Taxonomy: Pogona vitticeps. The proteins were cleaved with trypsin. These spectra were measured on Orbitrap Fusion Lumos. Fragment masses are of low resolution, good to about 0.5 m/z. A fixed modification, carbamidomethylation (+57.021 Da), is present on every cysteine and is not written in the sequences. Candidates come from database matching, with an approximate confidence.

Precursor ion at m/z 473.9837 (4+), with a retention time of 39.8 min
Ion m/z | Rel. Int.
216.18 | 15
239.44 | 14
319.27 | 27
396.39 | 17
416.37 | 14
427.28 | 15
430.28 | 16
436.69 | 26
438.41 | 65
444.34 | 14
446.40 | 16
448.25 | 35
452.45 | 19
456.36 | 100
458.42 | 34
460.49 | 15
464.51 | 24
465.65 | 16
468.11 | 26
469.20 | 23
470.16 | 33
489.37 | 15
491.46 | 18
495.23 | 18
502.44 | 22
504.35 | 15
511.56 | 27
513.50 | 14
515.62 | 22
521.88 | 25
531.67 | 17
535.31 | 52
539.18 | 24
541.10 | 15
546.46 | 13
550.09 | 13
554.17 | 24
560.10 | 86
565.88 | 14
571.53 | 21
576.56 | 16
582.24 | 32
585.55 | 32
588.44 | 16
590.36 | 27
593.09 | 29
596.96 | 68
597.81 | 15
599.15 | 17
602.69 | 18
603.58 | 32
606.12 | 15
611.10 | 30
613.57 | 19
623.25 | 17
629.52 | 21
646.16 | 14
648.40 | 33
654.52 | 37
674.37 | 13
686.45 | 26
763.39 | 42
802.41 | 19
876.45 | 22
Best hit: SQDRPMSSKLDLSESGR - high, 99%
Mods: none
Precursor mass error: -0.0 ppm
Explained intensity: 23%
Taxon: Pogona vitticeps
Neutral mass: 1891.906 Da
Residues whose order the peaks leave open: S1-Q2, D3-S7, S8-K9, S15-R17
Assignments:
216.18: b2+
319.27: y3+
448.25: y4+
535.31: y5+
546.46: y10++
560.10: y15+++
565.88: b10++
623.25: b11++
648.40: y6+
763.39: y7+
802.41: b7+
876.45: y8+